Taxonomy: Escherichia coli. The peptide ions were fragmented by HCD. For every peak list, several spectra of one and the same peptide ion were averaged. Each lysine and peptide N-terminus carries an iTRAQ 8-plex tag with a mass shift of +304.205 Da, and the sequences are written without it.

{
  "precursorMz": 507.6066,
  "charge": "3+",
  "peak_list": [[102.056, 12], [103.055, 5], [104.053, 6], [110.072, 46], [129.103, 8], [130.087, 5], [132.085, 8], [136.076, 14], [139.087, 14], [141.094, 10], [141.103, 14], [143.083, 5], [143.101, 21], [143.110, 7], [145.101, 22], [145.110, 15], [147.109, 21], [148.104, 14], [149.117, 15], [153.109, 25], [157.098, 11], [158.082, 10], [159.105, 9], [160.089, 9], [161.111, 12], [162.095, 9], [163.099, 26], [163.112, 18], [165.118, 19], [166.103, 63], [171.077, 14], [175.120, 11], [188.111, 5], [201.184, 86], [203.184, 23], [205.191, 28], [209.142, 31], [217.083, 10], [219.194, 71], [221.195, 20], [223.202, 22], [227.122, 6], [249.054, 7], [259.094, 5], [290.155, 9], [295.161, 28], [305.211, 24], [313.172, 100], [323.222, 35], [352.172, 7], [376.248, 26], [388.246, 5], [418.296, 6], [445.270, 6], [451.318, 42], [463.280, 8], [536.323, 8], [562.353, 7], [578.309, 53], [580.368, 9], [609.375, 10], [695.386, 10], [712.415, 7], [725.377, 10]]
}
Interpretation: ASDFTDEK (0.90)
Modifications: only the fixed ones; Matched intensity: 16%; Species: Escherichia coli; Order taken from the database: D6-E7
Interpreted peaks: 102.056: imm E, 305.211: intact tag, 376.248: b1, 445.270: b2-18, 451.318: y1, 463.280: b2, 562.353: y2-18, 578.309: b3, 695.386: y3, 725.377: b4